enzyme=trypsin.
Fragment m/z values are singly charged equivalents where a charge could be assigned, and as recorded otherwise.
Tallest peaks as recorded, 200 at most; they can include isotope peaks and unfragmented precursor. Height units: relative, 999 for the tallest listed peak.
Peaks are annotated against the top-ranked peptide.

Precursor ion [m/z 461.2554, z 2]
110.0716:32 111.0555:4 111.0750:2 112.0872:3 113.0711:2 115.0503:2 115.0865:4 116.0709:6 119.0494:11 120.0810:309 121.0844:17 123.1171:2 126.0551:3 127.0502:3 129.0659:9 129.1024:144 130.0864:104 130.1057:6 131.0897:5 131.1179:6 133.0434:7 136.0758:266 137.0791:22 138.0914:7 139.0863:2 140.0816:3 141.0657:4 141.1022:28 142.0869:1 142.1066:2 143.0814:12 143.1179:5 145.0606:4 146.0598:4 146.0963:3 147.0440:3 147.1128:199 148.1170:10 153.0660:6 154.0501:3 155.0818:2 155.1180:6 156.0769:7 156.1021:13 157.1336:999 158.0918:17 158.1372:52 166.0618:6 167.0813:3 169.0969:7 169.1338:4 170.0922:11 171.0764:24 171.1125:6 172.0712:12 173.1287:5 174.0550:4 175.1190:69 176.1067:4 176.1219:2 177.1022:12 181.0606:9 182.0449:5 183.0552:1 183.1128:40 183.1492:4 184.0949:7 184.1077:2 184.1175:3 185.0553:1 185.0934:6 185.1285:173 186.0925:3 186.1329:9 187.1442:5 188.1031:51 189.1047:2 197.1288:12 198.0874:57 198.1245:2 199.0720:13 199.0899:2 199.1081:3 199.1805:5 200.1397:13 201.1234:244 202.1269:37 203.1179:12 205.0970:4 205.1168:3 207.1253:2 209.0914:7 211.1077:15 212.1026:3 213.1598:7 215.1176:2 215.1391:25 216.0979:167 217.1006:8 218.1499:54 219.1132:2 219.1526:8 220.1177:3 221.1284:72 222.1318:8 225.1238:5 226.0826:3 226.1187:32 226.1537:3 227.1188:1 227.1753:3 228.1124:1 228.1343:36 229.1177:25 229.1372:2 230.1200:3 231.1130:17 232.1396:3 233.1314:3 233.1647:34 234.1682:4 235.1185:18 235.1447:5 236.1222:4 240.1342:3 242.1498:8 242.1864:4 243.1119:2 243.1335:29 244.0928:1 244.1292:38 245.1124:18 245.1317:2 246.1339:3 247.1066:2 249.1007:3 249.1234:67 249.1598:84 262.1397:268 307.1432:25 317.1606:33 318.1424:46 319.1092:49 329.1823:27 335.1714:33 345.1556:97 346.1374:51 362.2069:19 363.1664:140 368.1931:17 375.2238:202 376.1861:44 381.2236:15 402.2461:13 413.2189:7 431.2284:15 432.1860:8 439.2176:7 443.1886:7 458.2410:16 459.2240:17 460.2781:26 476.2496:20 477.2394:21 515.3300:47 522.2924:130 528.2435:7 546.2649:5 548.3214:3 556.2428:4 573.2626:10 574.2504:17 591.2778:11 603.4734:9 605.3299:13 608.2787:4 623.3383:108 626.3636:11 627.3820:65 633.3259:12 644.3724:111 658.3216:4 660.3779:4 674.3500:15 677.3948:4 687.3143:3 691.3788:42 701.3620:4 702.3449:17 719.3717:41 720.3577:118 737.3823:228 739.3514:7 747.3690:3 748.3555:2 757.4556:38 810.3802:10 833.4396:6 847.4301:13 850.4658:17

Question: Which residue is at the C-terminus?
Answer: The residue is lysine (K).

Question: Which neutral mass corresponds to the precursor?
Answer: Mass (neutral) 920.496 Da, computed as (m/z − 1.00728) × 2.

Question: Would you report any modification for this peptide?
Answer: Modifications to report: none.

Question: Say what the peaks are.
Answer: 147.11 y1 +K | 262.14 y2 +D | 375.22 y3 +L | 522.29 y4 +F | 623.34 y5 +T | 737.38 y6 +N | 850.47 y7 +L | 185.13 b2 +AL | 660.38 b6 | 129.10 y1-H2O | 130.09 y1-NH3 | 244.13 y2-H2O | 245.11 y2-NH3 | 605.33 y5-H2O | 719.37 y6-H2O | 720.36 y6-NH3 | 833.44 y7-NH3 | 157.13 a2 | 188.10 internal NT-CO | 198.09 internal NT-H2O | 200.14 internal LN-CO | 201.12 internal LD-CO | 216.10 internal NT | 221.13 internal TF-CO | 228.13 internal LN | 229.12 internal LD | 231.11 internal TF-H2O | 249.12 internal TF | 329.18 internal LNT | 345.16 internal NTF-H2O | 362.21 internal TFL | 363.17 internal NTF | 376.19 internal FLD | 476.25 internal LNTF | 120.08 imm. F | 121.08 imm. F 13C | 130.11 y1-H2O 13C | 131.09 y1-NH3 13C | 148.12 y1 13C | 158.14 a2 13C | 186.13 b2 13C | 189.10 internal NT-CO 13C | 199.09 internal NT-H2O 13C | 202.13 internal LD-CO 13C | 217.10 internal NT 13C | 222.13 internal TF-CO 13C | 229.14 internal LN 13C | 230.12 internal LD 13C | 245.13 y2-H2O 13C

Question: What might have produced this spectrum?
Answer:
  ALNTFLDK (prob. 0.99)

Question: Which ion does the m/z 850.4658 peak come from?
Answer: The signal at m/z 850.4658 corresponds to y7, namely the last 7 residues (LNTFLDK), charge 1+.

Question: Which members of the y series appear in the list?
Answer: y1, y2, y3, y4, y5, y6 and y7.

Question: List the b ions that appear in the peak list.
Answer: b2 and b6.

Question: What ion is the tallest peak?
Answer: m/z 157.1336 corresponds to a2, i.e. the first 2 residues (AL), charge 1+, minus CO.